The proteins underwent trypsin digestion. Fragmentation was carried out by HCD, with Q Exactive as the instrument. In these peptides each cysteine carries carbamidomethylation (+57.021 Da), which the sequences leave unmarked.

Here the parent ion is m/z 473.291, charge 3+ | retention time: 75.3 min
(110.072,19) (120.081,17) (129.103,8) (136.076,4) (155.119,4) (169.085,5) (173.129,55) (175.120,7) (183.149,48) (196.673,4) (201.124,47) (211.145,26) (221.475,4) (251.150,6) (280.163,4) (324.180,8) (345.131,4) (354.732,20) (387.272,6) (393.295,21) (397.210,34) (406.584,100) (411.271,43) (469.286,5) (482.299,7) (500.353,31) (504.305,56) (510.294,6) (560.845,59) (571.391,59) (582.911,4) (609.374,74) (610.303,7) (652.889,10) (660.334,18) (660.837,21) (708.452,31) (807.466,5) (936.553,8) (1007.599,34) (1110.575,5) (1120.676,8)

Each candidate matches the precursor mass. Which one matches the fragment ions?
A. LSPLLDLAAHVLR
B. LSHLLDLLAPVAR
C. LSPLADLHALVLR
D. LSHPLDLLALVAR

C fits best.

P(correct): 99%
Peak assignments:
y1 +R: 175.12
y3 +VL: 387.27
y4 +L: 500.35
y5 +A: 571.39
y6 +H: 708.45
y6++: 354.73
y7++ +L: 411.27
y8 +D: 936.55
y9 +A: 1007.60
y9++: 504.31
y10 +L: 1120.68
y10++: 560.85
y11++ +P: 609.37
y11+++: 406.58
y12++ +S: 652.89
b2 +LS: 201.12
b5 +PLA: 482.30
b3-H2O: 280.16
a2: 173.13
int PL-CO: 183.15
int PL: 211.15
int LH: 251.15
int PLAD: 397.21
int PLADL: 510.29
Imm-H: 110.07